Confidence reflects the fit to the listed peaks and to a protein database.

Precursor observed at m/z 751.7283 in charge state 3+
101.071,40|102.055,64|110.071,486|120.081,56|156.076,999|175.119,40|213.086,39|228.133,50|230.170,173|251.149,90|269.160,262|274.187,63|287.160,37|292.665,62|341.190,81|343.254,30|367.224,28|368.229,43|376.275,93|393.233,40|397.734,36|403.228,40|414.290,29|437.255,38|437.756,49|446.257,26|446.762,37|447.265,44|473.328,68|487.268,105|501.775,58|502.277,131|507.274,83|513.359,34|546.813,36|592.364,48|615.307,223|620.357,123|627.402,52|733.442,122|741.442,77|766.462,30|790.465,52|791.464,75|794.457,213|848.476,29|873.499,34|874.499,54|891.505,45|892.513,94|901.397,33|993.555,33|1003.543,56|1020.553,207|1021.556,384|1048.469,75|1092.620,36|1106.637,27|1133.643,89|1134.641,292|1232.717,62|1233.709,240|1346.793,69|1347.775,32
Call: [TMT6plex]-EQPPLVQAIFNGDPDEVR (90%)
Modified residues: a TMT 6/10/11-plex tag on the N-terminus; Chemical formula: C97[13C]4H158N25[15N]O32; Monoisotopic mass: 2252.1640 Da; Precursor mass error: -0.4 ppm; Explained intensity: 18%; Bond coverage: 9 of 17; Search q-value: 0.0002; Neutral mass: 2252.163 Da
Fragment annotation: 101.071 = imm(Q); 102.055 = imm(E); 120.081 = imm(F); 175.119 = y1+; 230.170 = tag ion; 274.187 = y2+; 403.228 = y3+; 487.268 = b2+; 615.307 = y5+; 766.462 = a5+; 794.457 = b5+; 901.397 = y8+; 1048.469 = y9+; 1092.620 = b8+

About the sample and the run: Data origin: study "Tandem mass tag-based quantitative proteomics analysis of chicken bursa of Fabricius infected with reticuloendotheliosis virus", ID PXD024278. Species: Gallus gallus. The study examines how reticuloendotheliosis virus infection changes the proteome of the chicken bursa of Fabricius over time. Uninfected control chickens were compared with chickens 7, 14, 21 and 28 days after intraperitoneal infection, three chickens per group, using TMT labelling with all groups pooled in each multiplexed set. Experimental condition: strain: specific-pathogen-free chicken; material: bursa of Fabricius; fraction: 5. Cleavage enzyme: trypsin. Setup: Q Exactive Plus, HCD.